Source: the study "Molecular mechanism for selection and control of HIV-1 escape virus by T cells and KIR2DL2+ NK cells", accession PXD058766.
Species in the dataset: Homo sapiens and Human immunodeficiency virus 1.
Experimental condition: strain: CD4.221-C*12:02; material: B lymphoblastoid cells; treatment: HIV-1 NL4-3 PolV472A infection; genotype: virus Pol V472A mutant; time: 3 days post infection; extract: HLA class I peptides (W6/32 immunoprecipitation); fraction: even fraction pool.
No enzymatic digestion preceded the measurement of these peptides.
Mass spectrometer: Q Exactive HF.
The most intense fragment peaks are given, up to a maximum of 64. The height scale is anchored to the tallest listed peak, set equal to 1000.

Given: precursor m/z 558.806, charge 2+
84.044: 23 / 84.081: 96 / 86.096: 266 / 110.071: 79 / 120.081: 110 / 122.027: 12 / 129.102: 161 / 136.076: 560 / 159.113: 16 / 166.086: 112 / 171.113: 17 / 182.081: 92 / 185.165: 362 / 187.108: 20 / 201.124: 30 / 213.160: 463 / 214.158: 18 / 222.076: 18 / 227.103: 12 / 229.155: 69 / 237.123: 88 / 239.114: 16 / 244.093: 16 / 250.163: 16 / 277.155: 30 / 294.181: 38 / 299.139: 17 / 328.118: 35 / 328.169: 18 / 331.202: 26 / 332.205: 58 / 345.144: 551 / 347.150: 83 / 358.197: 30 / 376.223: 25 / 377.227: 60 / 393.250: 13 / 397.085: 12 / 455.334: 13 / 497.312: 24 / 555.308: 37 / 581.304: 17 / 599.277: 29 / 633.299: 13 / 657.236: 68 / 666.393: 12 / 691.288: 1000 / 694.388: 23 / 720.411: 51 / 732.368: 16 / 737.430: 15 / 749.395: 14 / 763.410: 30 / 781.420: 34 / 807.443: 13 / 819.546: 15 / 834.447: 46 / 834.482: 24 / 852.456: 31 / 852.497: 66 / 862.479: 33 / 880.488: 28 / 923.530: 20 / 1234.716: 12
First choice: HTKDVLSVAF, probability 0.99
Calculated mass: 1115.5975 Da | Backbone bonds with an ion: 6 of 9 | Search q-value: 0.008 | Source protein: Small ribosomal subunit protein RACK1 (RACK1, P63244) | Taxon: Homo sapiens | Observed mass: 1115.597 Da | Stretches of unproven order: H1-T2, K3-V5
Labelled peaks:
ion	m/z
imm(K-17)	84.081
imm(L/I)	86.096
imm(H)	110.071
imm(F)	120.081
y1	166.086
y2	237.123
b2	239.114
b5	581.304
a6	666.393
b6	694.388
b7-18	763.410
b7	781.420
a8	852.497
b8-18	862.479
b8	880.488